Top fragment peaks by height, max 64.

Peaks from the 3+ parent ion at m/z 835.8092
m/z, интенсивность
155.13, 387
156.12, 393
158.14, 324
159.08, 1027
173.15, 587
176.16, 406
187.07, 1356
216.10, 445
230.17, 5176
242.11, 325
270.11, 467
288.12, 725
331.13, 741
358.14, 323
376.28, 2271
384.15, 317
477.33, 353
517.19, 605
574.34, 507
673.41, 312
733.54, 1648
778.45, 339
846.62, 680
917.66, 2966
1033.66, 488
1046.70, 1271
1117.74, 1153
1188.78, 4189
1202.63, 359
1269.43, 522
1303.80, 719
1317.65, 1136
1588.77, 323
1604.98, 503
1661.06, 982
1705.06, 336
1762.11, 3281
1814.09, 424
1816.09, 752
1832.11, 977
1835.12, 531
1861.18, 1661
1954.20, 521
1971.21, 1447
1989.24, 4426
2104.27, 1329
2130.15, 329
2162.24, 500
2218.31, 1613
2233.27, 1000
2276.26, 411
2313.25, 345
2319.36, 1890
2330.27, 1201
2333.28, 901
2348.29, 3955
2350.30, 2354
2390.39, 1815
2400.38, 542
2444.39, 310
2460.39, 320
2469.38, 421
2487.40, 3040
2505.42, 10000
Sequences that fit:
  DATNDQVTK[+229.1629]DAAEAIK[+229.1629]K[+229.1629] (confidence 0.99)
Formula: C99[13C]12H188N25[15N]3O36 | Calculated mass: 2504.4055 Da | Intensity explained: 71% | Measured neutral mass: 2504.406 Da
Matched peaks: 159.08 a(2), 187.07 b(2), 216.10 internal TN, 230.17 intact tag, 270.11 b(3)-H2O, 288.12 b(3), 331.13 internal TND, 358.14 internal NDQ, 376.28 y(1), 384.15 b(4)-H2O, 517.19 b(5), 574.34 internal TK[+229.1629]D, 673.41 internal VTK[+229.1629]D, 733.54 y(2), 846.62 y(3), 917.66 y(4), 1046.70 y(5), 1117.74 y(6), 1188.78 y(7), 1202.63 b(9), 1303.80 y(8), 1317.65 b(10), 1588.77 b(13), 1661.06 y(9), 1762.11 y(10), 1861.18 y(11), 1971.21 y(12)-H2O, 1989.24 y(12), 2104.27 y(13), 2130.15 b(16), 2218.31 y(14), 2319.36 y(15), 2390.39 y(16), 2505.42 precursor

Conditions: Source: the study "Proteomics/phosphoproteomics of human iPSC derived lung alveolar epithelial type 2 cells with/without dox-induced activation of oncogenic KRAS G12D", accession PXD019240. organism=Homo sapiens. Recorded for this sample: strain: iPSC line with NKX2-1 GFP and SFTPC tdTomato reporters; material: iPSC-derived alveolar epithelial type 2 cells; genotype: doxycycline-inducible KRAS G12D in AAVS1; extract: whole proteome; tmt mix: doxycycline vs vehicle. Proteolysis: trypsin. Acquired on Q Exactive HF-X. Where isotope peaks gave a fragment's charge, it was converted to its singly charged m/z.